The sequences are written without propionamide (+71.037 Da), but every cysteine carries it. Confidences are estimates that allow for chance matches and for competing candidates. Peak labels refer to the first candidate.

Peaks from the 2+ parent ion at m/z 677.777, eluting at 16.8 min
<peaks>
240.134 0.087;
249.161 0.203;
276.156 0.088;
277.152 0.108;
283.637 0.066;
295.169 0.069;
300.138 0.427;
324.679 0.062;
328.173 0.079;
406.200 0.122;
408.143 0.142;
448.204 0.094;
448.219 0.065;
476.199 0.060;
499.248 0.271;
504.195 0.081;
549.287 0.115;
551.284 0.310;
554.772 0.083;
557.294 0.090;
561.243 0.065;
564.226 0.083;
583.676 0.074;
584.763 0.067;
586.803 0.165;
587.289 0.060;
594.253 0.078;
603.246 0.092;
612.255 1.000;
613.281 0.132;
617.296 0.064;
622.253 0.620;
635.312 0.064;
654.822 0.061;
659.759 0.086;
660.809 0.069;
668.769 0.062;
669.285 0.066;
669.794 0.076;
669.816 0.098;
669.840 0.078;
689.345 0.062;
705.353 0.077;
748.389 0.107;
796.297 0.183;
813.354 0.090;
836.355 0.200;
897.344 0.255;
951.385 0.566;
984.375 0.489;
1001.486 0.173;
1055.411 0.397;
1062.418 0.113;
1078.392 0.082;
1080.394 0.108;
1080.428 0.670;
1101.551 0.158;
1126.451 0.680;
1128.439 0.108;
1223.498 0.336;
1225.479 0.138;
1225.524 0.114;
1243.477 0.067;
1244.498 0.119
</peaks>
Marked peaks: y2 at 276.156; y4 at 448.204; y5 at 622.253; y6 at 796.297; y7 at 897.344; y8 at 984.375; y9 at 1055.411; y10 at 1126.451; y11 at 1223.498; y11(2+) at 612.255; b3 at 300.138; y11-H2O(2+) at 603.246; prec-H2O(2+) at 668.769; internal PAA at 240.134
Likeliest peptide: MPAASTCCGDEK
Posterior probability: 99%
Modified residues: only the fixed ones
Theoretical neutral mass: 1353.5363 Da
Cleavages seen: 9 of 11
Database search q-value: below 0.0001
Observed mass: 1353.539 Da
Residues the ladder does not order: G9-D10, E11-K12

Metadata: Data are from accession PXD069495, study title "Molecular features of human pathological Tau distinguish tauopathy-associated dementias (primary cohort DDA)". Biological source: Homo sapiens. The sample: material: cerebral cortex; clinical group: chronic traumatic encephalopathy; extract: sarkosyl-insoluble fraction. The proteins underwent trypsin digestion. Mass spectrometer used: timsTOF Pro.